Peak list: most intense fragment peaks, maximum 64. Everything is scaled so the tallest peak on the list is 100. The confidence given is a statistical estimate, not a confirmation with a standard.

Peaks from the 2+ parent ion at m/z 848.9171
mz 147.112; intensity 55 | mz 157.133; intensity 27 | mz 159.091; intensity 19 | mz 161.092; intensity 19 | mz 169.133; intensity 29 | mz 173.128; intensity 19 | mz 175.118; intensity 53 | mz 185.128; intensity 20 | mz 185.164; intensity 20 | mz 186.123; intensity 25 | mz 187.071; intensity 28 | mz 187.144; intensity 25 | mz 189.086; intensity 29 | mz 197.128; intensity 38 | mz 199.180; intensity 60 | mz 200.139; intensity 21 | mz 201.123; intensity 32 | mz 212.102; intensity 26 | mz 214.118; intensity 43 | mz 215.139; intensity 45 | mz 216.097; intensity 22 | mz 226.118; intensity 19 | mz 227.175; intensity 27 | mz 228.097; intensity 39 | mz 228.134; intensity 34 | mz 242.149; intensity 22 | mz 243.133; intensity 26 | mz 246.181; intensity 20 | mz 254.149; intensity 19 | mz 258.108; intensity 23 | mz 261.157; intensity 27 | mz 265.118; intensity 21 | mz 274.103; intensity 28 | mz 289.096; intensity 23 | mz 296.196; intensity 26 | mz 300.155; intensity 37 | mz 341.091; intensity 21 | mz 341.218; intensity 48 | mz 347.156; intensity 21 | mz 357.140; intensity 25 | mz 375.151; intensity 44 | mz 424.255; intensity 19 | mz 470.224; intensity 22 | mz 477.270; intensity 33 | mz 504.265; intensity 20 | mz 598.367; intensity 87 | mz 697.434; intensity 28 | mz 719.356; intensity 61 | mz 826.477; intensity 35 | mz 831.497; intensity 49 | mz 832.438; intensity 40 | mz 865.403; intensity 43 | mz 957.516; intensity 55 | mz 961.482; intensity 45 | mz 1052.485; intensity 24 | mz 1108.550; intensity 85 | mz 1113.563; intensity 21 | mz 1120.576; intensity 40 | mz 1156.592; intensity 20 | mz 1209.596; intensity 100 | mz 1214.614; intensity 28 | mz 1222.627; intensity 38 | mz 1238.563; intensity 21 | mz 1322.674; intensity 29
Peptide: TSGELTFEISQEEVK (confidence 99%)
Modified residues: none
Calculated mass: 1695.8203 Da
Precursor mass error: -0.4 ppm
Matched intensity: 33%
Bonds covered: 10 of 14
Peaks accounted for: y10 = 1209.596, y9 = 1108.550, y6 = 719.356, y1 = 147.112, y8 = 961.482, b4 = 375.151, y7 = 832.438, b3-H2O = 228.097, internal GEL = 300.155, b2 = 189.086, y11 = 1322.674, internal SGE = 274.103, b4-H2O = 357.140, b5-H2O = 470.224, a4 = 347.156, y4 = 504.265, y2 = 246.181, a2 = 161.092

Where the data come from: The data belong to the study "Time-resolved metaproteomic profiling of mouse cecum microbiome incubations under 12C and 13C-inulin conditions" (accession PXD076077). Protein digestion was performed with trypsin. Acquisition: HCD on Orbitrap Fusion.